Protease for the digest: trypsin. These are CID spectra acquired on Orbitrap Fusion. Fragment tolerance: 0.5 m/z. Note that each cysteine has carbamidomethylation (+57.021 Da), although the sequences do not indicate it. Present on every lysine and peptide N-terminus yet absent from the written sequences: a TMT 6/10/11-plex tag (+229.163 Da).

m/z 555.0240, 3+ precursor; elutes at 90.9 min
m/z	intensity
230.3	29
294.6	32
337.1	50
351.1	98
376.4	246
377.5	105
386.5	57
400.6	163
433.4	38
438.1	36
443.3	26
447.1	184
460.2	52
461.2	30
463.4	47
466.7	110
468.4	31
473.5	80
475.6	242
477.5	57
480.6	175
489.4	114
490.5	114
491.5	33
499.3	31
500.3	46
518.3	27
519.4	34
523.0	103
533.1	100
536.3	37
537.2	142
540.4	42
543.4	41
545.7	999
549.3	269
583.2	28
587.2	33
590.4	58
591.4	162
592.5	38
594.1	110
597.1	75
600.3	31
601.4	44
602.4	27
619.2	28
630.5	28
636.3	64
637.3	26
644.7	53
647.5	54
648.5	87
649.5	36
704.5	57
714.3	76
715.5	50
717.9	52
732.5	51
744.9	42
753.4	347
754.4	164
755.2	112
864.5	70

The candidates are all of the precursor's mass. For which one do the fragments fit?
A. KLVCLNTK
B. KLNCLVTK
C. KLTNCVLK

A: KLVCLNTK.

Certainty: 0.99
Identified fragments: 549.3 [p-H2O^3+], 376.4 [y1], 480.6 [b4^2+], 400.6 [b3^2+], 591.4 [y3], 537.2 [b5^2+], 594.1 [b6^2+], 351.1 [b2^2+], 864.5 [y5], 704.5 [y4], 477.5 [y2], 592.5 [y3 isotope]